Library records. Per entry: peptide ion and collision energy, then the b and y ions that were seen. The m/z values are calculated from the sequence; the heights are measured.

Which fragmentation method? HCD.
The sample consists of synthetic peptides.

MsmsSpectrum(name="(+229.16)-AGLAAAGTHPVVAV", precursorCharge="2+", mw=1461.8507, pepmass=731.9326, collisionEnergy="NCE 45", ms2={118.086: (20, "y1"), 189.123: (110, "y2"), 301.207: (250, "b1"), 358.229: (340, "b2"), 387.260: (20, "y4"), 471.313: (650, "b3"), 484.313: (20, "y5"), 490.280: (200, "b9++"), 538.806: (30, "b10++"), 542.350: (940, "b4"), 588.340: (20, "b11++"), 613.387: (1000, "b5"), 684.424: (580, "b6"), 741.446: (870, "b7"), 842.493: (690, "b8"), 979.552: (40, "b9")})

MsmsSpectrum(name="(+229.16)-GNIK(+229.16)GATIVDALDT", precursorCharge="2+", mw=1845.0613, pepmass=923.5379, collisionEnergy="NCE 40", ms2={120.066: (20, "y1"), 235.092: (30, "y2"), 287.192: (40, "b1"), 401.235: (110, "b2"), 514.319: (80, "b3"), 550.845: (740, "b7++"), 607.387: (290, "b8++"), 656.921: (140, "b9++"), 714.435: (1000, "b10++"), 749.953: (80, "b11++"), 864.009: (10, "b13++"), 871.577: (40, "b4"), 928.598: (40, "b5"), 999.635: (40, "b6"), 1100.683: (50, "b7"), 1213.767: (10, "b8"), 1427.862: (30, "b10")})

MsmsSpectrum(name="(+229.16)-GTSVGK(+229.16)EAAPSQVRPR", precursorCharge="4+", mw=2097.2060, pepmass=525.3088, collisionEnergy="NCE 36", ms2={175.119: (140, "y1"), 214.640: (10, "y3++"), 264.174: (40, "y4++"), 272.172: (160, "y2"), 287.192: (30, "b1"), 328.204: (30, "y5++"), 371.720: (10, "y6++"), 388.239: (40, "b2"), 420.246: (330, "y7++"), 428.273: (40, "y3"), 455.764: (80, "y8++"), 475.271: (200, "b3"), 489.958: (20, "y11+++"), 491.283: (230, "y9++"), 494.813: (300, "b6++"), 508.965: (100, "y12+++"), 527.341: (50, "y4"), 541.988: (40, "y13+++"), 555.804: (60, "y10++"), 559.335: (540, "b7++"), 570.999: (60, "y14+++"), 574.340: (100, "b4"), 594.853: (660, "b8++"), 604.681: (100, "y15+++"), 609.688: (90, "b14+++"), 630.372: (1000, "b9++"), 642.039: (300, "b15+++"), 722.414: (70, "b11++"), 734.433: (20, "y11++"), 742.432: (70, "y6"), 762.944: (70, "y12++"), 786.443: (70, "b12++"), 812.478: (250, "y13++"), 835.978: (30, "b13++"), 839.485: (270, "y7"), 855.994: (20, "y14++"), 906.518: (10, "y15++"), 910.522: (60, "y8"), 962.554: (20, "b15++"), 981.559: (40, "y9"), 1110.601: (10, "y10")})

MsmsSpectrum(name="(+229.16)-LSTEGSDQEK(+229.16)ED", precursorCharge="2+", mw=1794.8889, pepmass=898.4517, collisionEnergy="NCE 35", ms2={343.254: (1000, "b1"), 430.286: (390, "b2"), 531.334: (160, "b3"), 620.345: (500, "y3"), 660.377: (360, "b4"), 717.398: (110, "b5"), 749.388: (130, "y4"), 767.412: (80, "b10++"), 804.430: (60, "b6"), 877.446: (530, "y5"), 919.457: (580, "b7"), 992.473: (70, "y6"), 1047.516: (80, "b8"), 1079.505: (60, "y7"), 1136.527: (160, "y8"), 1176.558: (120, "b9"), 1453.649: (60, "y11")})

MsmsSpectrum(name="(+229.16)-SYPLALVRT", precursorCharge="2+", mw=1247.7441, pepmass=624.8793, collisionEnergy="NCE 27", ms2={276.167: (42, "y2"), 317.202: (188, "b1"), 375.235: (21, "y3"), 480.266: (354, "b2"), 559.356: (42, "y5"), 565.350: (1000, "b8++"), 690.402: (104, "b4"), 761.440: (333, "b5"), 769.493: (479, "y7"), 874.524: (333, "b6"), 932.556: (208, "y8"), 973.592: (146, "b7")})

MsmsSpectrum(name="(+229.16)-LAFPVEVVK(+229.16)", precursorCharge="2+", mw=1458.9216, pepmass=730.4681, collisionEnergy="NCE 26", ms2={343.254: (300, "b1"), 376.276: (220, "y1"), 414.291: (420, "b2"), 450.292: (30, "y6++"), 475.344: (140, "y2"), 523.826: (40, "y7++"), 561.360: (980, "b3"), 574.413: (120, "y3"), 703.455: (90, "y4"), 757.481: (70, "b5"), 802.524: (50, "y5"), 886.524: (120, "b6"), 899.576: (1000, "y6"), 985.592: (110, "b7"), 1046.645: (320, "y7"), 1084.660: (130, "b8"), 1117.682: (290, "y8")})